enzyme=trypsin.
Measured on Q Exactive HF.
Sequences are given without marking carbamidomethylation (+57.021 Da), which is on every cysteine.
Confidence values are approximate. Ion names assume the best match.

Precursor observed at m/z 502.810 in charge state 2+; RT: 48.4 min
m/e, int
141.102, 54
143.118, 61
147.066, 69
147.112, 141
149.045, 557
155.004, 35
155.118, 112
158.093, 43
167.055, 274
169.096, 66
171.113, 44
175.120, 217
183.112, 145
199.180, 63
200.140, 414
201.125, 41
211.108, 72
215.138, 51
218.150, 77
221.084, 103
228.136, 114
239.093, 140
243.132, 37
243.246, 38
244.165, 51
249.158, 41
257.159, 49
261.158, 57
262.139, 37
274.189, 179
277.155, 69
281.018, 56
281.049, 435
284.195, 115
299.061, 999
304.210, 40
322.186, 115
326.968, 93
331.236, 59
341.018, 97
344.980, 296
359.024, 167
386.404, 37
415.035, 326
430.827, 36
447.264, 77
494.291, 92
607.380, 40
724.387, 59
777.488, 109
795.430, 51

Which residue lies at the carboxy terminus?
Lysine (K).

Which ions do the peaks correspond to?
147.112 (y(1) +K); 218.150 (y(2) +A); 331.236 (y(3) +I); 494.291 (y(4) +Y); 607.380 (y(5) +L); 777.488 (y(7) +GL); 228.136 (b(2) +NL); 201.125 (y(2)-NH3); 211.108 (b(2)-NH3); 200.140 (a(2)); 257.159 (a(3))

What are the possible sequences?
NLGLLYIAK - 0.99

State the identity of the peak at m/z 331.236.
m/z 331.236 is labelled y(3), which refers to the last 3 residues (IAK), charge 1+.